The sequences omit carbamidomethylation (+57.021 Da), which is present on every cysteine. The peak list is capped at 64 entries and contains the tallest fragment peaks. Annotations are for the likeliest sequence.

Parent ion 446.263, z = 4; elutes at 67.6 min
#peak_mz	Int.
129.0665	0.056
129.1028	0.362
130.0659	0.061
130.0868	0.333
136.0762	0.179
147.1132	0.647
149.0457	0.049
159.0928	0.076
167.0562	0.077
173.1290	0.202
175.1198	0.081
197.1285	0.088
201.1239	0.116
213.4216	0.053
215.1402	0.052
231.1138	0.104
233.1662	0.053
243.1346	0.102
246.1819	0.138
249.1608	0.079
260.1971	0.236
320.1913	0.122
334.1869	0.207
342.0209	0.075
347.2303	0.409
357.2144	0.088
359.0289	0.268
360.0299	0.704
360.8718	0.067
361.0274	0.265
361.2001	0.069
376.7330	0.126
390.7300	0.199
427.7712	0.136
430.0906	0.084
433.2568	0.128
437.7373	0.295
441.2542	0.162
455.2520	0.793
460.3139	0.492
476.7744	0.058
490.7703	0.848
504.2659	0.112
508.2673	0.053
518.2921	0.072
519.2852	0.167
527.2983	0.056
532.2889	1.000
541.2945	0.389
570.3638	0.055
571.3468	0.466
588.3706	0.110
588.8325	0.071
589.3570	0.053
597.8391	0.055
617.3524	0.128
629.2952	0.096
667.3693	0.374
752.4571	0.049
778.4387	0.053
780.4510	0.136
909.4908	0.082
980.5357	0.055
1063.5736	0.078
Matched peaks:
y1-H2O 129.10
y1-NH3 130.09
imm(Y) 136.08
y1 147.11
int. LS-CO 173.13
int. TL-H2O 197.13
int. LS 201.12
int. TL 215.14
int. LE 243.13
a2 249.16
y2 260.20
b5++ 334.19
y3 347.23
b9+++ 361.20
b6++ 390.73
b3 433.26
b7++ 455.25
y4 460.31
b8++ 490.77
b9-H2O++ 532.29
b9++ 541.29
y5-H2O 570.36
y5-NH3 571.35
y5 588.37
b10-H2O++ 588.83
b10++ 597.84
b5 667.37
a6 752.46
b6 780.45
b7 909.49
b8 980.54
b9-H2O 1063.57
First choice: YLRPHLEATLQLSLK (prob. 99%)
Chemical formula: C82H136N22O22
Calculated mass: 1781.0200 Da
Intensity explained: 68%
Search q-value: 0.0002
Protein: Importin-5 (IPO5, O00410)

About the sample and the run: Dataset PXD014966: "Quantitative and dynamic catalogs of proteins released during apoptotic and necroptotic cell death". Origin (species): Homo sapiens. Conditions of this sample: treatment: vehicle (DMSO); time: 7 h; method: label-free. Protease: trypsin. Fragmentation type: HCD.